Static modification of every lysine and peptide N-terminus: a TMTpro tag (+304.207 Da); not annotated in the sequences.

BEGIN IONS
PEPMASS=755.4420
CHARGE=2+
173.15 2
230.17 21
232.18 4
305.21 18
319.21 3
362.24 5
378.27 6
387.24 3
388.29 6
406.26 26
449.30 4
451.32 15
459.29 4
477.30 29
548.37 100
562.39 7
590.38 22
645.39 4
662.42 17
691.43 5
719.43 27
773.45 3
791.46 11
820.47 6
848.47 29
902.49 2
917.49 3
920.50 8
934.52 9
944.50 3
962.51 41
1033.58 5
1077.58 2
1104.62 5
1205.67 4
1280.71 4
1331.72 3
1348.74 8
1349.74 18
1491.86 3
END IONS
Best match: TALEENPK
Match confidence: confident, 99%
Alternative assignments: none close
Share of listed intensity explained: 82% | Bond coverage: 7 of 7 | From protein: Phosducin-like protein 3 (Pdcl3, Q8BVF2) | Protein's organism: Mus musculus | Neutral mass: 1508.869 Da | Stretches of unproven order: none
Explained peaks: intact tag at 305.21; a1 at 378.27; b1 at 406.26; a2 at 449.30; y1 at 451.32; b2-H2O at 459.29; b2 at 477.30; y2 at 548.37; a3 at 562.39; b3 at 590.38; y3-NH3 at 645.39; y3 at 662.42; a4 at 691.43; b4 at 719.43; y4-H2O at 773.45; y4 at 791.46; a5 at 820.47; b5 at 848.47; y5-H2O at 902.49; y5 at 920.50; a6 at 934.52; b6-H2O at 944.50; b6 at 962.51; y6 at 1033.58; y7 at 1104.62

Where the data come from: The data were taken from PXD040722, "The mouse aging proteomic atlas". The analysed material came from Mus musculus. Digestion was done with trypsin. Acquired on Orbitrap Fusion Lumos.